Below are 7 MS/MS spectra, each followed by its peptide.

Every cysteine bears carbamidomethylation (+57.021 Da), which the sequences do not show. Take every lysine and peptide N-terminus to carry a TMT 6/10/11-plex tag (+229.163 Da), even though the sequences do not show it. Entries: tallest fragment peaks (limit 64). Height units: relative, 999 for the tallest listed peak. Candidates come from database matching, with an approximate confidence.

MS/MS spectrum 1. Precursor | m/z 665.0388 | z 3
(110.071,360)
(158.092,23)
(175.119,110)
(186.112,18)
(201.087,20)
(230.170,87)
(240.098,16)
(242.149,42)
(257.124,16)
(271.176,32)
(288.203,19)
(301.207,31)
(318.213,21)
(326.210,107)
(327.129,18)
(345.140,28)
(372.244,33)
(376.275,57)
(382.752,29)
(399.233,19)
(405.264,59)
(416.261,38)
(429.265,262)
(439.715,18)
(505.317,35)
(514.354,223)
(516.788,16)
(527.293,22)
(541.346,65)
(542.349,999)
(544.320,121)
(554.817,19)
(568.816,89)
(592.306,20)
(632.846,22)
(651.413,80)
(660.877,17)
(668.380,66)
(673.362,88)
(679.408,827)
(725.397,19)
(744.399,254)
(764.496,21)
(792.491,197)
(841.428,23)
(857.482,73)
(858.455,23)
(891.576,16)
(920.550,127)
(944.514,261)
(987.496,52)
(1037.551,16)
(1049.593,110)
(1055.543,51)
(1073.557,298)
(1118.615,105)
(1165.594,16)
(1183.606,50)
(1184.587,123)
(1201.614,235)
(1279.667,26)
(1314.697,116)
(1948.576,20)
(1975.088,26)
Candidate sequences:
1. AAGLHLQESIAEQGALR | 0.99
Precursor error: -0.5 ppm
Measured neutral mass: 1992.095 Da
Fragment assignments: imm H 110.07 | y1-NH3 158.09 | y1 175.12 | int(AE) 201.09 | cleaved tag 230.17 | int(LQ) 242.15 | int(QGA) 257.12 | y2-NH3 271.18 | y2 288.20 | b1 301.21 | int(QES-H2O) 327.13 | int(QES) 345.14 | b2 372.24 | y4-NH3 399.23 | y4 416.26 | b3 429.27 | a4 514.35 | b8-NH3++ 516.79 | y5-NH3 527.29 | b4 542.35 | y5 544.32 | b9++ 568.82 | y11-H2O++ 592.31 | a5 651.41 | b11++ 660.88 | y6 673.36 | b5 679.41 | b12++ 725.40 | y7 744.40 | a6 764.50 | b6 792.49 | y8 857.48 | b7 920.55 | y9 944.51 | b8 1049.59 | y10-H2O 1055.54 | y10 1073.56 | b9-H2O 1118.62 | y11-H2O 1183.61 | y11-NH3 1184.59 | y11 1201.61 | y12 1314.70

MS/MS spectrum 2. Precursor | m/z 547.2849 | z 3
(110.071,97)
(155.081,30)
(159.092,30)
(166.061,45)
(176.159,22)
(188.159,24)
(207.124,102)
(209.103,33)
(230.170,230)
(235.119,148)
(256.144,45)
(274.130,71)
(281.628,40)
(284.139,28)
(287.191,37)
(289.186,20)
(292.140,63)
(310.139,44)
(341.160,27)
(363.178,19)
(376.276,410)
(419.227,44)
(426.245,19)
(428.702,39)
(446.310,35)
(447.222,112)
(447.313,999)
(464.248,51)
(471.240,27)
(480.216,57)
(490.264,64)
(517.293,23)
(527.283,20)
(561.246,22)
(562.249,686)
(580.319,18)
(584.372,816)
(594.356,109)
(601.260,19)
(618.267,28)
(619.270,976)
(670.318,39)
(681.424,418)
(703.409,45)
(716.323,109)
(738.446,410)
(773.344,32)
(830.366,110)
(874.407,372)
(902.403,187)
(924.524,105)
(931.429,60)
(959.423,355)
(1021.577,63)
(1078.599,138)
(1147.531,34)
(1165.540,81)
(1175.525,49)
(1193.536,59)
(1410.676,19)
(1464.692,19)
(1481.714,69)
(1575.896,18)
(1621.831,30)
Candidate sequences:
1. GCDGPWGPHAK | 0.99
Precursor error: -0.8 ppm
Measured neutral mass: 1638.833 Da
Fragment assignments: imm H 110.07 | int(GP) 155.08 | imm W 159.09 | int(PH-CO) 207.12 | int(HA) 209.10 | cleaved tag 230.17 | int(PH) 235.12 | int(PW-CO) 256.14 | int(PW) 284.14 | b1 287.19 | int(GPH) 292.14 | int(GPW) 341.16 | int(GPHA) 363.18 | y1 376.28 | a2 419.23 | b2 447.22 | y2 447.31 | b3 562.25 | y3 584.37 | b4-H2O 601.26 | b4 619.27 | y4 681.42 | b5 716.32 | y5 738.45 | a6 874.41 | b6 902.40 | y6 924.52 | a7 931.43 | b7 959.42 | y7 1021.58 | y8 1078.60 | a9 1165.54 | b9-H2O 1175.53 | b9 1193.54

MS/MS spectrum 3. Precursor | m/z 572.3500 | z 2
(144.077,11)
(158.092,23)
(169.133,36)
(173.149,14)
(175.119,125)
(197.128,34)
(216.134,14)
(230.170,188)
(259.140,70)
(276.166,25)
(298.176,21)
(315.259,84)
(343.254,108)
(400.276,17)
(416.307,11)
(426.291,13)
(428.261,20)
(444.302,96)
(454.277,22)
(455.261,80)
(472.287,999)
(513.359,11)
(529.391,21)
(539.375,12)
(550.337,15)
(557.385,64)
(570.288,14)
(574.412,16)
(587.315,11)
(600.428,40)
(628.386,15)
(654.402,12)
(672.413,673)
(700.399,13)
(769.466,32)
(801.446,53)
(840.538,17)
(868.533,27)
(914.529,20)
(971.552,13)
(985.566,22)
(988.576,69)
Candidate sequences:
1. ITIDPVTR | 0.99
Precursor error: -0.7 ppm
Measured neutral mass: 1142.685 Da
Fragment assignments: y1-NH3 158.09 | int(PV-CO) 169.13 | y1 175.12 | int(PV) 197.13 | cleaved tag 230.17 | y2-NH3 259.14 | y2 276.17 | int(PVT) 298.18 | a1 315.26 | b1 343.25 | a2 416.31 | b2-H2O 426.29 | b2 444.30 | y4-H2O 454.28 | y4-NH3 455.26 | y4 472.29 | a3 529.39 | b3-H2O 539.38 | b3 557.39 | y5-NH3 570.29 | y5 587.32 | b4-H2O 654.40 | b4 672.41 | y6 700.40 | b5 769.47 | y7 801.45 | a6 840.54 | b6 868.53

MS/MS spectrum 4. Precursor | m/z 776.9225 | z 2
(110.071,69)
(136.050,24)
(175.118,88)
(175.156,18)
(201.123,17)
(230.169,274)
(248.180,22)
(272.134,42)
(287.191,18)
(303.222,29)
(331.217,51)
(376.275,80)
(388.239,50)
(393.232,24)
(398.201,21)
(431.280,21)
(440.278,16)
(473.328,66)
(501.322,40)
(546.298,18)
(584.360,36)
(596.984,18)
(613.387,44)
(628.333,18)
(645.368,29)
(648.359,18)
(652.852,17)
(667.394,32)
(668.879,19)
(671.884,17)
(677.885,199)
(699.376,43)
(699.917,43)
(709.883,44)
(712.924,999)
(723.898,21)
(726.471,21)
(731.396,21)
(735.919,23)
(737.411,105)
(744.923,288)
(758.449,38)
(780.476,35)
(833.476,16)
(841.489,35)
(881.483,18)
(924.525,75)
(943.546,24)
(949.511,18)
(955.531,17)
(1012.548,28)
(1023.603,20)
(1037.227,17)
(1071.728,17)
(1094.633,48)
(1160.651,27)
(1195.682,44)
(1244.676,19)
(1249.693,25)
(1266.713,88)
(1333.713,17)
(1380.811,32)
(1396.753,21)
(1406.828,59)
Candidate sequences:
1. TGLM(ox)M(ox)LVGSINR | 0.90
Precursor error: -0.7 ppm
Measured neutral mass: 1551.830 Da
Fragment assignments: y1 175.12 | cleaved tag 230.17 | y2-NH3 272.13 | a1 303.22 | b1 331.22 | b2 388.24 | a3 473.33 | b3 501.32 | y5 546.30 | b4-CH4SO 584.36 | y6-NH3 628.33 | y6 645.37 | b4 648.36 | b5-CH4SO 731.40 | prec-CH4SO++ 744.92 | y7 758.45 | y8-CH4SO 841.49 | b7-CH4SO 943.55

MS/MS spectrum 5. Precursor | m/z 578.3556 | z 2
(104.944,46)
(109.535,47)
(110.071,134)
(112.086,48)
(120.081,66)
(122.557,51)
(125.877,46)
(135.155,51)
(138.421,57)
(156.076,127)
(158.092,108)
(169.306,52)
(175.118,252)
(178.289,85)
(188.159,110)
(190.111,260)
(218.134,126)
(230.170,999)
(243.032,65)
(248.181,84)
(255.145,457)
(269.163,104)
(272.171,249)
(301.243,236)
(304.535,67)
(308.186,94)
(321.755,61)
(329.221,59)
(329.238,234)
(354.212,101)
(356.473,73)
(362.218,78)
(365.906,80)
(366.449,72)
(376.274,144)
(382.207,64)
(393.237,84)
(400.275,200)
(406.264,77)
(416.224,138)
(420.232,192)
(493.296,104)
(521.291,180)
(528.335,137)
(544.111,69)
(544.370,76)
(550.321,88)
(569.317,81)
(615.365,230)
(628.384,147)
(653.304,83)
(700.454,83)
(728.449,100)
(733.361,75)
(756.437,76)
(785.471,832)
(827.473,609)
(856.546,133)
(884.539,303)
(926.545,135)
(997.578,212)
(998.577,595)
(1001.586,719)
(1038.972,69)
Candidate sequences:
1. VAQSLGVPR | 0.99
Precursor error: -0.7 ppm
Measured neutral mass: 1154.697 Da
Fragment assignments: imm R-NH3 112.09 | y1-NH3 158.09 | y1 175.12 | cleaved tag 230.17 | y2-NH3 255.15 | y2 272.17 | a1 301.24 | b1 329.24 | y3-NH3 354.21 | b2 400.28 | b3 528.34 | b4 615.37 | a5 700.45 | b5 728.45 | y7 756.44 | b6 785.47 | y8 827.47 | a7 856.55 | b7 884.54

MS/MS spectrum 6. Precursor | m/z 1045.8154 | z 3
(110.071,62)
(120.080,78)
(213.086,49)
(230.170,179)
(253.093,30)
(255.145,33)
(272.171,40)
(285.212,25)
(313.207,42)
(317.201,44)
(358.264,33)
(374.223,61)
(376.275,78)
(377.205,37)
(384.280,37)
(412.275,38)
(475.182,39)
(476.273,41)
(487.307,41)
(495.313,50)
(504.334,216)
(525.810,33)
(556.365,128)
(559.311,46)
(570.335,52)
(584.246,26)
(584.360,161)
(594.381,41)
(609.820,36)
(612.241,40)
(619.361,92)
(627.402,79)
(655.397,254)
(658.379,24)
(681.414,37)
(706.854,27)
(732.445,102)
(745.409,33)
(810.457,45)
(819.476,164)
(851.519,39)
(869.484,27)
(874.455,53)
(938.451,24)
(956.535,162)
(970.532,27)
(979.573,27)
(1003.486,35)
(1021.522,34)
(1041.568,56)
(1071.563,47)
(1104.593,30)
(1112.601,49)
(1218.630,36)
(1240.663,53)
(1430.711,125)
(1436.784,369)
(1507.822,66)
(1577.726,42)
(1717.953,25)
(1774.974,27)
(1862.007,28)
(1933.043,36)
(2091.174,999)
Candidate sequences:
1. M(ox)VM(ox)VSEFFNEDDPDFDHSLDQK | 0.99
Precursor error: -0.3 ppm
Measured neutral mass: 3134.424 Da
Fragment assignments: imm H 110.07 | imm F 120.08 | cleaved tag 230.17 | y1-H2O 358.26 | y1 376.28 | b1 377.21 | b2-CH4SO 412.28 | int(DPDF) 475.18 | b2 476.27 | y2-NH3 487.31 | y2 504.33 | b3-CH4SO 559.31 | y8++ 609.82 | int(PDFDH) 612.24 | y3 619.36 | b4-CH4SO 658.38 | y10-H2O++ 706.85 | y4 732.45 | b5-CH4SO 745.41 | y5 819.48 | b6-CH4SO 874.46 | b6 938.45 | y6 956.54 | b7-CH4SO 1021.52 | y7 1071.56 | y8 1218.63 | y10 1430.71

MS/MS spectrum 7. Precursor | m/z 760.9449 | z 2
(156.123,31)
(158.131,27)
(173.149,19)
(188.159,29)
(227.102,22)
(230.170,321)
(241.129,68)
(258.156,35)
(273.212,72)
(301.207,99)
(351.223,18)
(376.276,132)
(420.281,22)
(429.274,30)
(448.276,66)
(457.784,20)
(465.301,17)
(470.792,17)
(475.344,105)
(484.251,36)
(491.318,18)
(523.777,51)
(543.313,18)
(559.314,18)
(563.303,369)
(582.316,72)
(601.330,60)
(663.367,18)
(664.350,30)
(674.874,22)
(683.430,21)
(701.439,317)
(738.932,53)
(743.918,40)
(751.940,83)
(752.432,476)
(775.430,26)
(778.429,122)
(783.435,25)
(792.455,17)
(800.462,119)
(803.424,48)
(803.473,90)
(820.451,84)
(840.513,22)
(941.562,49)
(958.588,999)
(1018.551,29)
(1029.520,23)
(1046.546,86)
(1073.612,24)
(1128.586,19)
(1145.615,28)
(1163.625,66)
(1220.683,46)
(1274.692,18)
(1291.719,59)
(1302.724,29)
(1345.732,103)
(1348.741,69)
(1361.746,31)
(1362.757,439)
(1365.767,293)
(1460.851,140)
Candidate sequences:
1. AFDTRPEVK | 0.99
Precursor error: -0.8 ppm
Measured neutral mass: 1519.875 Da
Fragment assignments: int(PE) 227.10 | cleaved tag 230.17 | int(TR) 258.16 | a1 273.21 | b1 301.21 | y4++ 351.22 | y1 376.28 | a2 420.28 | y5++ 429.27 | b2 448.28 | y6-H2O++ 470.79 | y2 475.34 | int(TRPE) 484.25 | b7++ 523.78 | b3 563.30 | b4 664.35 | y4-H2O 683.43 | y4 701.44 | prec-H2O++ 751.94 | prec-NH3++ 752.43 | a5 792.46 | b5-NH3 803.42 | b5 820.45 | y5-NH3 840.51 | y6-NH3 941.56 | y6 958.59 | a7 1018.55 | b7-NH3 1029.52 | b7 1046.55 | y7 1073.61 | b8-NH3 1128.59 | b8 1145.62 | y8 1220.68

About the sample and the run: Digest: trypsin. The spectra were recorded on Orbitrap Fusion Lumos.